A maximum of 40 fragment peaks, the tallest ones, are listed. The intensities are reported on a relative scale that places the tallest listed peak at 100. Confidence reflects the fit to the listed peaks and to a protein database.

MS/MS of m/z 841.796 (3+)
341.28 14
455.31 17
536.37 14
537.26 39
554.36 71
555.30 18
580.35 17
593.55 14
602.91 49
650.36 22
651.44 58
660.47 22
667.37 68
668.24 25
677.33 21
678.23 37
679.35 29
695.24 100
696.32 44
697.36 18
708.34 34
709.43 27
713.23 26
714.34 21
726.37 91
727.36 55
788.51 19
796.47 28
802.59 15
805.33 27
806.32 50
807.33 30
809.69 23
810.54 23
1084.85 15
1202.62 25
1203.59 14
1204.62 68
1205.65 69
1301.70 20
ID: SGGIVFLSSISATVPSPLLSAYAGTK
Confidence: tentative, 60%
Not ruled out: nothing close
Matched peaks: y11^2+ at 554.36; y12 at 1204.62; b14-18^2+ at 651.44; y12^2+ at 602.91; b13-18 at 1202.62; b14^2+ at 660.47; b14-18 at 1301.70; b13-18 isotope at 1203.59

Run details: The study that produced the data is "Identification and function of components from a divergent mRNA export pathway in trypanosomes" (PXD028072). Sample: Trypanosoma cruzi Dm28c. Conditions of this sample: strain: Dm28c; treatment: pull-down bait TcSub2. The sample was digested using trypsin. Spectrometer: LTQ Orbitrap XL ETD. Expect fragment mass errors of up to 0.5 m/z.